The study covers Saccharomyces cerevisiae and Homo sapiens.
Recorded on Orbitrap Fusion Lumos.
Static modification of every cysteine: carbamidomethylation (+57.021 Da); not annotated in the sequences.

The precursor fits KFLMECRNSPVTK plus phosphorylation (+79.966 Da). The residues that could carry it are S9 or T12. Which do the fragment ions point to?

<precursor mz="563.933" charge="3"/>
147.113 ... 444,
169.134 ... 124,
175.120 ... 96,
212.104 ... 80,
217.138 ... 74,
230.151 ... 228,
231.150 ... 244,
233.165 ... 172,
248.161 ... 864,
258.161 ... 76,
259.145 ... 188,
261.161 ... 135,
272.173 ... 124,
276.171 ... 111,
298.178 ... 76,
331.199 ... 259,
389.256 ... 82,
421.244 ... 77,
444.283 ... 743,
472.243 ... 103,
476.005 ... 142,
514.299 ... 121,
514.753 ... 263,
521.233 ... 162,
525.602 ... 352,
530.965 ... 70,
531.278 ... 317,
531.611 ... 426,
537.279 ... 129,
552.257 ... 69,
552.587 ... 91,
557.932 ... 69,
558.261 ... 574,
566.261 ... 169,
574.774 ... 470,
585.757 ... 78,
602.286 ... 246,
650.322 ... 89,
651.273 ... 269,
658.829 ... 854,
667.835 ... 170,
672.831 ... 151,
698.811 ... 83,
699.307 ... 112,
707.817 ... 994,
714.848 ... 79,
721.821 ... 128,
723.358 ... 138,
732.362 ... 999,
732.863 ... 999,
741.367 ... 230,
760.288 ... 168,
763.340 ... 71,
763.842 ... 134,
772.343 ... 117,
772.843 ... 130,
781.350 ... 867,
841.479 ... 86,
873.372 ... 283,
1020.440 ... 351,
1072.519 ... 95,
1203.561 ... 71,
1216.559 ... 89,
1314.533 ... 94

The answer is S9, corresponding to KFLMECRNS(+79.97)PVTK. S9 fits y2 at 248.161, y4 at 444.283 and b11++ at 721.821; the alternative, T12, fails to.

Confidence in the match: 99%
Peak annotations:
y1	147.113
y2-H2O	230.151
internal-FL-CO	233.165
y2	248.161
b2-H2O	258.161
b2-NH3	259.145
internal-FL	261.161
b2	276.171
internal-PVT	298.178
b3	389.256
y4	444.283
y8-H3PO4++	472.243
y8++	521.233
precursor-H3PO4+++	531.278
precursor-H3PO4+++ 13C	531.611
precursor-H2O+++	557.932
precursor-NH3+++	558.261
b9-H3PO4++	574.774
y9++	585.757
y10-H3PO4++	602.286
y10++	651.273
y11-H3PO4++	658.829
b11-H3PO4++	672.831
y11-H2O++	698.811
y11-NH3++	699.307
y11++	707.817
b11++	721.821
b12-H3PO4++	723.358
y12-H3PO4++	732.362
y12-H3PO4++ 13C	732.863
b12-H2O++	763.340
b12++	772.343
y12-NH3++	772.843
y12++	781.350
y9-H3PO4	1072.519
y10-H3PO4	1203.561